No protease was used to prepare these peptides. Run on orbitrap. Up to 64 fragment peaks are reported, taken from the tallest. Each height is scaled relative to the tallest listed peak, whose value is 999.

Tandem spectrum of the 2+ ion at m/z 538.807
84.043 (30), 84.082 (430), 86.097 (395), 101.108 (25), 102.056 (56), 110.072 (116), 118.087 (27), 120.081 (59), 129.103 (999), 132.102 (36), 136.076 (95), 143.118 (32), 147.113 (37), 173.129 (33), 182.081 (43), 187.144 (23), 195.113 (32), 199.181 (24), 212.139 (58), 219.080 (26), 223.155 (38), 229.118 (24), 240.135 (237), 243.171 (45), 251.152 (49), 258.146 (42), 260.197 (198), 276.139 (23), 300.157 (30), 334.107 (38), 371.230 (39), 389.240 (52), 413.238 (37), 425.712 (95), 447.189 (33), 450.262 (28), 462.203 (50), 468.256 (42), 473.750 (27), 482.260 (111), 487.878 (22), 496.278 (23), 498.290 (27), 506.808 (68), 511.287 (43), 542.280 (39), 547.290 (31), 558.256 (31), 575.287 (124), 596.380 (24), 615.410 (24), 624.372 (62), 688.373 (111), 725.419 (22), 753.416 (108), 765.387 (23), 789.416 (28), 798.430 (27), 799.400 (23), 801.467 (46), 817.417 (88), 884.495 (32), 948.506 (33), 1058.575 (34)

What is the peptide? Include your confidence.
KM[Oxidation]ADILEKI
Reliability: 0.99

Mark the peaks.
84.08  immonium K-NH3
86.10  immonium L/I
101.11  a1
102.06  immonium E
132.10  y1
212.14  b2-CH4SO
243.17  y2-NH3
260.20  y2
276.14  b2
300.16  internal-ADI
334.11  internal-M[Oxidation]AD
371.23  y3-H2O
389.24  y3
413.24  internal-ADIL
447.19  internal-M[Oxidation]ADI
462.20  b4
506.81  precursor-CH4SO(2+)
511.29  b5-CH4SO
547.29  a5
558.26  b5-NH3
575.29  b5
615.41  y5
624.37  b6-CH4SO
688.37  b6
753.42  b7-CH4SO
789.42  a7
799.40  b7-H2O
801.47  y7
817.42  b7
948.51  y8

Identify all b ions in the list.
b2, b4, b5, b6 and b7.

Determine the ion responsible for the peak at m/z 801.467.
m/z 801.467 represents y7, namely the last 7 residues (ADILEKI), charge 1+.